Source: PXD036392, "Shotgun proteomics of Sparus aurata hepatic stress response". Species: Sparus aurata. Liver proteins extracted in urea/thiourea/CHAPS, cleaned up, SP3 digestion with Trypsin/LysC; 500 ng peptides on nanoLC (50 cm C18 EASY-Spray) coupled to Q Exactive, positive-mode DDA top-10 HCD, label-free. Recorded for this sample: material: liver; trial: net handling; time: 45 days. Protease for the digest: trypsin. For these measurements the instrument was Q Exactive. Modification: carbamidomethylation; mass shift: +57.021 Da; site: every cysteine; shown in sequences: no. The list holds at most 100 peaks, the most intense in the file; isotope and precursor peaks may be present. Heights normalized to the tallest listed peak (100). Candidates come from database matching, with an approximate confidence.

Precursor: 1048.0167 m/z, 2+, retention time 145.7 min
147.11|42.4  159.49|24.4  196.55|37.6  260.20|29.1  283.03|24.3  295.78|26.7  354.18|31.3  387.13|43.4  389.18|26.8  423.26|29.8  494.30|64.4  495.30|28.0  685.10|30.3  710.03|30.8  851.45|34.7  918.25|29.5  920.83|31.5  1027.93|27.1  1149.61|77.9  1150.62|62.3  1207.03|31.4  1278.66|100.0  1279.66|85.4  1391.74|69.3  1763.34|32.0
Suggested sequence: ADLEM[Oxidation]QIEGLQDELAYLK
Reliability: highly likely
Modifications: oxidation on M5 | Formula: C91H147N21O33S | Error: -0.1 ppm | Share of listed intensity explained: 62% | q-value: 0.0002 | Neutral mass: 2094.019 Da
Annotation: 147.11 is y1 +K, 260.20 is y2 +L, 423.26 is y3 +Y, 494.30 is y4 +A, 851.45 is y7 +DEL, 1149.61 is y10 +GLQ, 1278.66 is y11 +E, 1391.74 is y12 +I, 389.18 is int(M[Oxidation]QI), 495.30 is y4 13C, 1150.62 is y10 13C, 1279.66 is y11 13C